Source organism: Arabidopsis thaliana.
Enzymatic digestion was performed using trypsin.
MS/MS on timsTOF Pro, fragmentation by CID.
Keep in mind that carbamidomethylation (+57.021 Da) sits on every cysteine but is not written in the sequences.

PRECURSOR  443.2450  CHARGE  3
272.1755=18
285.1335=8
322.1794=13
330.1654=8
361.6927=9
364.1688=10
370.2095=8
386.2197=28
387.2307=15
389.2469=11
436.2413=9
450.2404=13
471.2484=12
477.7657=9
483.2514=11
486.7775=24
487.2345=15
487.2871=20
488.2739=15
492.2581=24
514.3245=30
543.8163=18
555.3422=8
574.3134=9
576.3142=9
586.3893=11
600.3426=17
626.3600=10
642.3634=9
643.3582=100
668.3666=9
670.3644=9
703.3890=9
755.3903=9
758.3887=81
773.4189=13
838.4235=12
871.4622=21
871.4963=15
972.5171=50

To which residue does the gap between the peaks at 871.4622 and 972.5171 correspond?
Measured gap 101.0549 versus residue mass 101.0477: a match to threonine (T).

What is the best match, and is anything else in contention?
  ELLTLDEKNPR: high

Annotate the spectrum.
  272.1755 y2
  386.2197 y3
  514.3245 y4
  643.3582 y5
  322.1794 y5 2+
  758.3887 y6
  871.4622 y7
  436.2413 y7 2+
  972.5171 y8
  477.7657 y8-H2O 2+